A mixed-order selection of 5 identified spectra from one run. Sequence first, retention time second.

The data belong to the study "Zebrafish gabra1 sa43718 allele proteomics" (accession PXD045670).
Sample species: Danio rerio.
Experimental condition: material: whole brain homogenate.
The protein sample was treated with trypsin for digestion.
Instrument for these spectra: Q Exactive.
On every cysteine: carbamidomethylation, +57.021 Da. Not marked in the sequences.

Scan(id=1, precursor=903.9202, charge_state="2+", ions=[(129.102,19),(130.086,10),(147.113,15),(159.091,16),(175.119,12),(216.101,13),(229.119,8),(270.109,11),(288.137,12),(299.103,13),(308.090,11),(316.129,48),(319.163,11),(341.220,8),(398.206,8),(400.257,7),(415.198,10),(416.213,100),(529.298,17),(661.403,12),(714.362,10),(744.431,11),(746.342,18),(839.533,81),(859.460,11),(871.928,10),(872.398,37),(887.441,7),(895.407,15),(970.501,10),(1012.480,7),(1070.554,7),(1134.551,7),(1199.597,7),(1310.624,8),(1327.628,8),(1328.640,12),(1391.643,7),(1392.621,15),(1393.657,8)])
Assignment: WEVEEM[+15.9949]QDSKLPGDK (high, 90%)
Identified fragments: y1-18 129.102 | y1-17 130.086 | y1 147.113 | W immonium 159.091 | internal-EV 229.119 | internal-PGD 270.109 | a2 288.137 | b2 316.129 | y3 319.163 | y4-18 398.206 | b3 415.198 | y4 416.213 | y5 529.298 | y7 744.431 | y13^2 746.342 | y8 859.460 | precursor-17^2 895.407 | y9-17 970.501 | y10-64 1070.554 | y10 1134.551 | y11-64 1199.597 | y12-64 1328.640 | y12 1392.621
RT (min): 123.0

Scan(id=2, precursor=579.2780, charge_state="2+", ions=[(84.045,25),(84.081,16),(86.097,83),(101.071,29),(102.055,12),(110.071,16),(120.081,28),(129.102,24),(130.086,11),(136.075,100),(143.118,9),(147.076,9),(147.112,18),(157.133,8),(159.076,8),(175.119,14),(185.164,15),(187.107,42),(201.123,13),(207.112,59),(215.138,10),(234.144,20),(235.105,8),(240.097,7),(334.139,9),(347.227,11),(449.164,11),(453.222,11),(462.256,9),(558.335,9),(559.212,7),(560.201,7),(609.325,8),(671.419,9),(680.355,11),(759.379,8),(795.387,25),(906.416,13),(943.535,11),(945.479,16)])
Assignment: AYQDAFDISK (very high, 99%)
Identified fragments: Q-17 immonium 84.045 | K-17 immonium 84.081 | L/I immonium 86.097 | Q immonium 101.071 | F immonium 120.081 | y1-18 129.102 | y1-17 130.086 | Y immonium 136.075 | y1 147.112 | internal-IS 201.123 | a2 207.112 | y2 234.144 | b2 235.105 | internal-DAF 334.139 | y3 347.227 | internal-DAFD 449.164 | y8-18^2 453.222 | y4 462.256 | y5 609.325 | y6 680.355 | y7 795.387
RT (min): 137.6

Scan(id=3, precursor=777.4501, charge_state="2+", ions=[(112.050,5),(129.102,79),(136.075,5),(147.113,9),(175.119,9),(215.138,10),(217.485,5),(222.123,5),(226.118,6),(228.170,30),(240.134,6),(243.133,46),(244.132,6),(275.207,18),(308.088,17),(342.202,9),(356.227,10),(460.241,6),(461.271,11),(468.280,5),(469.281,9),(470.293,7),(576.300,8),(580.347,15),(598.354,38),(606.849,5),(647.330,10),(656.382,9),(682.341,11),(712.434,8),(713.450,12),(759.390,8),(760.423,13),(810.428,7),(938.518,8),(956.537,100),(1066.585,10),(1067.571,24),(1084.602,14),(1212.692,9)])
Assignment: LEVKQPVIADADKK (very high, 99%)
Identified fragments: y1-18 129.102 | y1 147.113 | a2 215.138 | internal-QP 226.118 | internal-VK 228.170 | b2 243.133 | y2 275.207 | b3 342.202 | internal-VKQ 356.227 | y4 461.271 | b4 470.293 | y5 576.300 | b5-18 580.347 | b5 598.354 | y11^2 606.849 | y6 647.330 | y12^2 656.382 | y7 760.423 | y9 956.537 | y10-18 1066.585 | y10-17 1067.571 | y10 1084.602 | y11 1212.692
RT (min): 103.4

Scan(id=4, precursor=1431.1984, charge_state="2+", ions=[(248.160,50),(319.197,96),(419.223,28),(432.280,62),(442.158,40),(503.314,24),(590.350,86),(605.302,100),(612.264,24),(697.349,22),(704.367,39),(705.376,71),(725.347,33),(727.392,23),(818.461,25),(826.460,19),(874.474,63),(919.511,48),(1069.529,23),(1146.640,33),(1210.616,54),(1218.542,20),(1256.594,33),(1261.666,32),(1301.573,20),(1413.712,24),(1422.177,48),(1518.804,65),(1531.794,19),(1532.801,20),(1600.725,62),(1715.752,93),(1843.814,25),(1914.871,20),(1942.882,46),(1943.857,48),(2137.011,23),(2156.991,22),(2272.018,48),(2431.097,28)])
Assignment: YYDLGLPYRDQTDDQVTIDSAIATK (very high, 99%)
Identified fragments: y2 248.160 | y3 319.197 | y4 432.280 | b3 442.158 | y5 503.314 | y6 590.350 | b5 612.264 | y7 705.376 | b6 725.347 | y8 818.461 | y9 919.511 | y11 1146.640 | y22^2 1210.616 | b10 1256.594 | y12 1261.666 | precursor-18^2 1422.177 | b13 1600.725 | b14 1715.752 | b15 1843.814 | a16 1914.871 | b16 1942.882 | y19 2137.011 | b18 2156.991 | b19 2272.018
RT (min): 168.8

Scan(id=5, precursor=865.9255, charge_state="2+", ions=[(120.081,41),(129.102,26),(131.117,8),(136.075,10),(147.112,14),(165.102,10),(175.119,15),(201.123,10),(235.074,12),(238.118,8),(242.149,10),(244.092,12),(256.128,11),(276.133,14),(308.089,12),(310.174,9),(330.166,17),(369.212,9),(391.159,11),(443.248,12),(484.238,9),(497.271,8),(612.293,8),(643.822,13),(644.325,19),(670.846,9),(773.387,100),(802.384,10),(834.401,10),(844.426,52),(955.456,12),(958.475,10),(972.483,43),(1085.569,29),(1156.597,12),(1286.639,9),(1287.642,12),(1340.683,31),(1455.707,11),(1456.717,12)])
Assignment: FQDPSALQAPGSAGTQR (very high, 99%)
Identified fragments: F immonium 120.081 | y1 175.119 | internal-PSA-18 238.118 | internal-LQ 242.149 | internal-QD 244.092 | internal-PSA 256.128 | b2 276.133 | internal-PSAL 369.212 | b3 391.159 | internal-PSALQ 497.271 | y14^2 670.846 | y8 773.387 | y9 844.426 | y10-17 955.456 | y10 972.483 | y11 1085.569 | y12 1156.597 | y14 1340.683 | y15 1455.707 | y15 13C 1456.717
RT (min): 129.5